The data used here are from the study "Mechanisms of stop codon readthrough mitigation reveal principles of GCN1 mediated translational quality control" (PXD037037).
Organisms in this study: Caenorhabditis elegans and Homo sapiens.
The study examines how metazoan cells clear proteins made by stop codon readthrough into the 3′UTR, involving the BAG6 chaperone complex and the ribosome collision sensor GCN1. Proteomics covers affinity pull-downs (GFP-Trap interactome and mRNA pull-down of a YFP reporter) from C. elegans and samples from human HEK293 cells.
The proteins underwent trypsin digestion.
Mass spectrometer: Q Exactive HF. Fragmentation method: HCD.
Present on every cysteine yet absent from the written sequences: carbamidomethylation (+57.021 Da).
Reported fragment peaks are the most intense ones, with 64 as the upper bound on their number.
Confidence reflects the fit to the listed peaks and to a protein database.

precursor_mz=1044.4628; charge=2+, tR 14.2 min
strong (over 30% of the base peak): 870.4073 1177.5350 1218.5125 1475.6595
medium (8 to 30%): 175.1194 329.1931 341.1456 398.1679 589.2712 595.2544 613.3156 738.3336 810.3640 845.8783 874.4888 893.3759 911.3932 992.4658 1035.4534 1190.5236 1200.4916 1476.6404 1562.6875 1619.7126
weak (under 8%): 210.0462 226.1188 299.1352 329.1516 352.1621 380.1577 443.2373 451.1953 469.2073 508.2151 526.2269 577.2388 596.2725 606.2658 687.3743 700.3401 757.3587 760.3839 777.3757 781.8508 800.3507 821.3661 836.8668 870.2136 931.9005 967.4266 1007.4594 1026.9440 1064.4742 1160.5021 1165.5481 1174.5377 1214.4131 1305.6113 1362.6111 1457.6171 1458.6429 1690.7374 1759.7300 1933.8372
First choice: GPAGDAGSP(ox)GQP(ox)GHP(ox)GSP(ox)GNPGR, 75%
Observed mass: 2086.911 Da
Fragment annotation: 870.41 (y9), 1177.54 (y12), 1475.66 (y15), 1218.51 (b14), 329.19 (y3), 1035.45 (p-H2O++), 738.33 (y15++), 845.88 (y18++), 911.39 (b11), 175.12 (y1), 1619.71 (y17), 595.25 (b8-H2O), 341.15 (internal-PAGD), 810.36 (y17++), 398.17 (b5), 1562.69 (y16), 589.27 (y12++), 893.38 (b11-H2O), 1200.49 (b14-H2O), 1190.52 (a14), 1457.62 (b17-H2O), 380.16 (b5-H2O), 1759.73 (b20), 1007.46 (y10), 931.90 (y20++), 1362.61 (y14), 299.14 (internal-P(ox)GQ), 781.85 (y16++), 1064.47 (y11), 700.34 (y7), 526.23 (b7), 757.36 (y8), 606.27 (internal-P(ox)GQP(ox)GH), 469.21 (b6), 226.12 (b3), 1690.74 (y18), 443.24 (y4), 967.43 (y21++), 1305.61 (y13), 451.20 (b6-H2O), 1933.84 (y21), 1458.64 (y15-NH3), 508.22 (b7-H2O), 836.87 (y18-H2O++), 1160.50 (y12-NH3), 596.27 (y6-NH3)